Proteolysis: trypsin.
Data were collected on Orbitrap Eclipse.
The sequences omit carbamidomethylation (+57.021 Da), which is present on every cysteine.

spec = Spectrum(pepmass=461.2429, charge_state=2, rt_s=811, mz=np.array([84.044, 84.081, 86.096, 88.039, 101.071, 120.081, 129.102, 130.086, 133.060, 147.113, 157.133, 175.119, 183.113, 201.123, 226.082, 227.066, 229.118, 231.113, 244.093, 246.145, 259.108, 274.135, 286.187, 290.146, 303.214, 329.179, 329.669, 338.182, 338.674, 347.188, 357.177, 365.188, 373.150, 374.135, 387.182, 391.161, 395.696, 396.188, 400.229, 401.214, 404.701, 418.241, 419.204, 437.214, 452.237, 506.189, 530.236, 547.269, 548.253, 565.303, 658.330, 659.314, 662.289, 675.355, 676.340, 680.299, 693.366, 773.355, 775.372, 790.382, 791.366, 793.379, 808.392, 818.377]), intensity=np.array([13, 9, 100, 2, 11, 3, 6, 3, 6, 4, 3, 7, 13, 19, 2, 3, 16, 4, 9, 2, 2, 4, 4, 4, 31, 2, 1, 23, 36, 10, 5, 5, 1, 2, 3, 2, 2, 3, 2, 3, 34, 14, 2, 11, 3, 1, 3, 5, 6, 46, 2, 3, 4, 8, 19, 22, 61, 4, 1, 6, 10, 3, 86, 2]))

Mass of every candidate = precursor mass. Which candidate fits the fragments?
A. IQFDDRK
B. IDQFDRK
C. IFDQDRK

The peptide is IDQFDRK (B). How many b and y ions does each candidate match? 6 for A, 11 for B and 6 for C.

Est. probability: 99%
Peak identities: imm. Q-NH3 84.044 | imm. K-NH3 84.081 | imm. L/I 86.096 | imm. D 88.039 | imm. Q 101.071 | imm. F 120.081 | y1-H2O 129.102 | y1-NH3 130.086 | y1 147.113 | a2 201.123 | b2 229.118 | int(DQ) 244.093 | y2-NH3 286.187 | y2 303.214 | a3 329.179 | y5-H2O²⁺ 338.182 | y5-NH3²⁺ 338.674 | y5²⁺ 347.188 | b3 357.177 | int(DQF) 391.161 | y6-H2O²⁺ 395.696 | y6-NH3²⁺ 396.188 | y3-H2O 400.229 | y3-NH3 401.214 | y6²⁺ 404.701 | y3 418.241 | int(FDR) 419.204 | precursor-H2O²⁺ 452.237 | int(DQFD) 506.189 | y4 565.303 | y5-H2O 675.355 | y5-NH3 676.340 | y5 693.366 | b6 775.372 | y6-H2O 790.382 | y6-NH3 791.366 | y6 808.392